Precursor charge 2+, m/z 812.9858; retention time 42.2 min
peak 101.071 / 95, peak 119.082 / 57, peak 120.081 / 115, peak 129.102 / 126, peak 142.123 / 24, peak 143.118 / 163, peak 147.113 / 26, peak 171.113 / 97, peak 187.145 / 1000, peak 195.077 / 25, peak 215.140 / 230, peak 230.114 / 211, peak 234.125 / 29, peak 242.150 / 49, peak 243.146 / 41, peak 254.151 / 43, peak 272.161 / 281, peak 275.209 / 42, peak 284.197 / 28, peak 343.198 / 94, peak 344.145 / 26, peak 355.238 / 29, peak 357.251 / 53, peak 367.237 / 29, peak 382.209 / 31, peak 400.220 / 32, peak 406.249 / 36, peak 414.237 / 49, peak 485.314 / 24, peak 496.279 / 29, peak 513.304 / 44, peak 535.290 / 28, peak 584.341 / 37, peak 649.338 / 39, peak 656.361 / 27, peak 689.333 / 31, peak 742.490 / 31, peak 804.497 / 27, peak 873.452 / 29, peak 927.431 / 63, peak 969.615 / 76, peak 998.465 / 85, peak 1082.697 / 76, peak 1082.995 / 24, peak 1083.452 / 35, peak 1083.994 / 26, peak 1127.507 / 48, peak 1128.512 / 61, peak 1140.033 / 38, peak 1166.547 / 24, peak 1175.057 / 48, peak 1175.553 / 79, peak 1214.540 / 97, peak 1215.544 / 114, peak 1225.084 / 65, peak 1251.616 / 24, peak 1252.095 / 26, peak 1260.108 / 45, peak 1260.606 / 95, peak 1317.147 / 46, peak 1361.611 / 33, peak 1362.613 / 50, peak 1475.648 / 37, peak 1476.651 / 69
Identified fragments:
742.49: y6
969.62: y8
485.31: y8^2
1082.70: y9
344.15: b3
656.36: b6
Proposed peptide: VDEAKLNLIEIVLR
ID confidence: 90%
Could also be: none close
Modified residues: none; Precursor error: +0.7 ppm; Intensity explained: 5%; Bond coverage: 4 of 13; From protein: F420-non-reducing hydrogenase vhu subunit U (vhuU, P0C1V5); Residues: 2-15; Species: Methanococcus maripaludis; Measured neutral mass: 1623.957 Da
Likely interfering peptide: TLGITQLAVAINKMDTVNFSEADYNEMKK [z=4] - y1 147.11, b2 215.14, b3 272.16, y2 275.21, y3 406.25, y4 535.29, y5 649.34, y7 927.43, y8 998.47, y9 1127.51, y10 1214.54, y11 1361.61, y12 1475.65

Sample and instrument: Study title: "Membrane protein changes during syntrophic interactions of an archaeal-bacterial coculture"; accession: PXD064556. The study covers Nitratidesulfovibrio vulgaris str. Hildenborough and Methanococcus maripaludis S2. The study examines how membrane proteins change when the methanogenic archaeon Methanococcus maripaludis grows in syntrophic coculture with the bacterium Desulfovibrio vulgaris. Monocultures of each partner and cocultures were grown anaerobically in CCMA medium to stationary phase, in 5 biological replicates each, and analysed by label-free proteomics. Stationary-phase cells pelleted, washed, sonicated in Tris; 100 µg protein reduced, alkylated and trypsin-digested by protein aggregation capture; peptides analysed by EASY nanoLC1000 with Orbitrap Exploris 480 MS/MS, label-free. The proteins were cleaved with trypsin. Fragmentation by HCD; spectra measured on Orbitrap Exploris 480.